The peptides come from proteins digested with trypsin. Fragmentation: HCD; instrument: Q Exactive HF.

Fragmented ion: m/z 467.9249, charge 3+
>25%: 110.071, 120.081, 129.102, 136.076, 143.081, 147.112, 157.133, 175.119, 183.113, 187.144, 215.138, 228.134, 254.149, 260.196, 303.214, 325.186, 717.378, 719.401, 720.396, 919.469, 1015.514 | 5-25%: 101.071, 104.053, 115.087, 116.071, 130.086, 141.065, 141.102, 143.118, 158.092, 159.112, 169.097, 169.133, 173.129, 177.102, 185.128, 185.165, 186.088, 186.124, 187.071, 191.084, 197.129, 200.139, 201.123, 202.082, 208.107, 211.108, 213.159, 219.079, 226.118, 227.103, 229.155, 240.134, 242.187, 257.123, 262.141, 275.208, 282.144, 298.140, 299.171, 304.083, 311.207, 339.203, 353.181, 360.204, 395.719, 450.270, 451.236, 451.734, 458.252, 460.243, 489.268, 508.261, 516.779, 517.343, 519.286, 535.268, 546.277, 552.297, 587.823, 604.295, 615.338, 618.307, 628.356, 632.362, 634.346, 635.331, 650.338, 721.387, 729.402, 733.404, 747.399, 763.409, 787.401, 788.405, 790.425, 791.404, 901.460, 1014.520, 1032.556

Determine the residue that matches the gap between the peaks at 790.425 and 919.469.
The spacing comes out at 129.044. That corresponds to glutamate (E), residue mass 129.043.

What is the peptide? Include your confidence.
LNAAIEGTDLEKK (confident)

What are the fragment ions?
129.102	y1-H2O
130.086	y1-NH3
147.112	y1
200.139	a2
211.108	b2-NH3
228.134	b2
257.123	internal NAA
275.208	y2
282.144	b3-NH3
299.171	b3
353.181	b4-NH3
395.719	y7++
451.236	y8-H2O++
451.734	y8-NH3++
460.243	y8++
508.261	y9-NH3++
516.779	y9++
517.343	y4
552.297	y10++
587.823	y11++
615.338	y5-NH3
632.362	y5
733.404	y6
790.425	y7
901.460	y8-H2O
919.469	y8
1015.514	y9-NH3
1032.556	y9